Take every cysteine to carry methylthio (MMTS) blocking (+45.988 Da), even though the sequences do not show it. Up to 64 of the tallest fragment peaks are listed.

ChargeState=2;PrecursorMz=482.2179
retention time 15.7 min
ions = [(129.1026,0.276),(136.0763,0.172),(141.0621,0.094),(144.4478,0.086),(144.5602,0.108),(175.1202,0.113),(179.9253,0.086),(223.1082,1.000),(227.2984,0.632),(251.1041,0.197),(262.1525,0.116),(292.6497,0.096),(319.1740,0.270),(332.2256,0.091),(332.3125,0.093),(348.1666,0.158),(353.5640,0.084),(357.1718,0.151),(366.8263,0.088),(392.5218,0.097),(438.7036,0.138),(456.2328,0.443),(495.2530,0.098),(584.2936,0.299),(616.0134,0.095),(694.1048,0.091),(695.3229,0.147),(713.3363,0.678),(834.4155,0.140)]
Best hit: SYEQHGSR
Est. probability: 0.99
Formula: C39H58N14O15
Bonds covered: 7 of 7
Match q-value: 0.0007
Protein match: Hornerin (HRNR, Q86YZ3)
Taxon: Homo sapiens
Neutral mass: 962.421 Da
Peptide ends: one end was not made by the enzyme
Peak identities:
mz,ion
136.0763,imm Y
175.1202,y1
223.1082,a2
251.1041,b2
262.1525,y2
292.6497,y5++
319.1740,y3
348.1666,y6-H2O++
357.1718,y6++
438.7036,y7++
456.2328,y4
584.2936,y5
695.3229,y6-H2O
713.3363,y6

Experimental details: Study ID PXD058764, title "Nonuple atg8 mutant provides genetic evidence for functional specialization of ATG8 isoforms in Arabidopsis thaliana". In terms of species, the sample is from Arabidopsis thaliana. Seedlings in ½ MS or nitrogen-free ½ MS overnight, 50 µM biotin 1 h; streptavidin pull-down, on-bead trypsin digestion; nanoLC C18 120 min gradient, Orbitrap Exploris 480 DDA with FAIMS (CV −45/−60/−75 V). The sample: strain: Col-0; material: seedlings, 7-day-old; extract: streptavidin pull-down of biotinylated proteins, on-bead trypsin digest. The sample was digested using trypsin. Fragment spectra were generated by HCD and measured on Orbitrap Exploris 480.